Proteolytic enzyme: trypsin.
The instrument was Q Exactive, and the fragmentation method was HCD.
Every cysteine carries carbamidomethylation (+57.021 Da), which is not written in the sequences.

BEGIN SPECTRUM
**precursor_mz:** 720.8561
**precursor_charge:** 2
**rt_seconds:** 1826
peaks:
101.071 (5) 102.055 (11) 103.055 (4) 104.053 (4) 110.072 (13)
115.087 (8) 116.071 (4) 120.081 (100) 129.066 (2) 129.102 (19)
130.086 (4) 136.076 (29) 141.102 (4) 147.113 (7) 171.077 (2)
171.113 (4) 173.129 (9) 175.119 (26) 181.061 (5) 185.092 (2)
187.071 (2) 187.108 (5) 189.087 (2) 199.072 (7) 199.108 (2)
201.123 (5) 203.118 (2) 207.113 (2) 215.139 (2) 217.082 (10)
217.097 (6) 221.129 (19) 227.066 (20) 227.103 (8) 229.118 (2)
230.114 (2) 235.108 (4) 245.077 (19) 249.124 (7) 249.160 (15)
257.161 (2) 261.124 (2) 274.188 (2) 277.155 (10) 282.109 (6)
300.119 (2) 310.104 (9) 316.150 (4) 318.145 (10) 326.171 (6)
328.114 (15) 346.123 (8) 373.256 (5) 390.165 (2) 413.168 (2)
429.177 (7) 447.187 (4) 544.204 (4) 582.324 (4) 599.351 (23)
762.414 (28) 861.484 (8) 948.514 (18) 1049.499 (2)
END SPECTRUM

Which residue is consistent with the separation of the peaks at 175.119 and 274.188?
The difference is 99.069, which corresponds to valine (V), residue mass 99.068.

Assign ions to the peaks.
y1 at 175.119; y2 at 274.188; y3 at 373.256; y5 at 599.351; y6 at 762.414; y7 at 861.484; y8 at 948.514; b2 at 245.077; b3 at 346.123; y2-NH3 at 257.161; y5-NH3 at 582.324; b2-H2O at 227.066; b3-H2O at 328.114; a1 at 102.055; a2 at 217.082; internal SV at 187.108; internal PE-CO at 199.108; internal EV-CO at 201.123; internal FS-CO at 207.113; internal FS-H2O at 217.097; internal TF-CO at 221.129; internal PE at 227.103; internal EV at 229.118; internal FS at 235.108; internal TF at 249.124; internal YP at 261.124; internal PEV at 326.171; internal YPE at 390.165; imm. F at 120.081; imm. Y at 136.076

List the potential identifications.
EDTFSVYPEVVR (secure)

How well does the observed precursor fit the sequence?
Calculated m/z 720.8539 implies an error of +3.0 ppm.

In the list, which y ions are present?
y1, y2, y3, y5, y6, y7 and y8.